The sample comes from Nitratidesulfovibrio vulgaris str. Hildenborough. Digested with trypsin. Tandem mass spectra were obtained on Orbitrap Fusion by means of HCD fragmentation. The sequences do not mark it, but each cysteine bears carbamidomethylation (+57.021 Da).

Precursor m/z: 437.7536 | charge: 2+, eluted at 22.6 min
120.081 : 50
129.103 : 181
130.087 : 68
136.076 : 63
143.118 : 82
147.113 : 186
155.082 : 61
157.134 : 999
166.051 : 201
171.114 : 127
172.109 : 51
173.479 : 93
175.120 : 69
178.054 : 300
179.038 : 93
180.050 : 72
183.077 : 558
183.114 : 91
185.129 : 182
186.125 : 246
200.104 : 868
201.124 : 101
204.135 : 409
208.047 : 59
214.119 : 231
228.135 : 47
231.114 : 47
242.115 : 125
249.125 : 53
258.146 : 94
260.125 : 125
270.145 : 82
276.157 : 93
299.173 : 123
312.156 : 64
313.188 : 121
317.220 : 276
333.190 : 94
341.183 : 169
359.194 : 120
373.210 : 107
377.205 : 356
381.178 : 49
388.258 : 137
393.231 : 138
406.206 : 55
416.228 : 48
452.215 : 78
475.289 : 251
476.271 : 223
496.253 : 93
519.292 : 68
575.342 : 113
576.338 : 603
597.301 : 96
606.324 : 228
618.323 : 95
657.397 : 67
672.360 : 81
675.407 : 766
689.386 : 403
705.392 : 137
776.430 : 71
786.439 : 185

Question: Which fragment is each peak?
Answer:
200.10: b2
675.41: y7
576.34: y6
183.08: b2-17
204.14: y2
317.22: y3
475.29: y5
186.13: y2-18
147.11: y1
786.44: y8-17
129.10: y1-18
393.23: y8-18^2+
388.26: y4
171.11: internal LG
260.13: internal TSA
242.12: internal TSA-18
299.17: b3
359.19: internal VTSA
373.21: internal TSAL
201.12: internal VT
183.11: internal VT-18
143.12: internal LG-28
130.09: y1-17
657.40: y7-18
172.11: a2
228.14: internal QV

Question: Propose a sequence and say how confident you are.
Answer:
- AQVTSALGK - 99%
Probable co-eluting peptide: AINVVTEK (2+, m/z 437.26): b2 185.13, y2 276.16, y3 377.21, y4 476.27, y5 575.34, y6 689.39